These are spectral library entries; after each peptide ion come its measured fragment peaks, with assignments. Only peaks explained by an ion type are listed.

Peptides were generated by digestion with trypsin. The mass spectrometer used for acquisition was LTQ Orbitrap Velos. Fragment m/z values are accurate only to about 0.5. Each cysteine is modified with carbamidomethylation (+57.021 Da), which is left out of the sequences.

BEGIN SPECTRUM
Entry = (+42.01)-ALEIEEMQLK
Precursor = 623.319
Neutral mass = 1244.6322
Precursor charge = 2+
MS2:
356.26  475 [b3]
388.32  202 [y3]
469.27  415 [b4]
519.39  315 [y4]
566.89  642 [y9++]
598.45  348 [b5]
648.40  369 [y5]
727.44  248 [b6]
777.46  1000 [y6]
778.50  179 [y6 M+1]
858.40  156 [b7]
890.49  977 [y7]
891.49  224 [y7 M+1]
1019.49  933 [y8]
1020.51  247 [y8 M+1]
1099.52  228 [b9]
END SPECTRUM
Certainty: 85%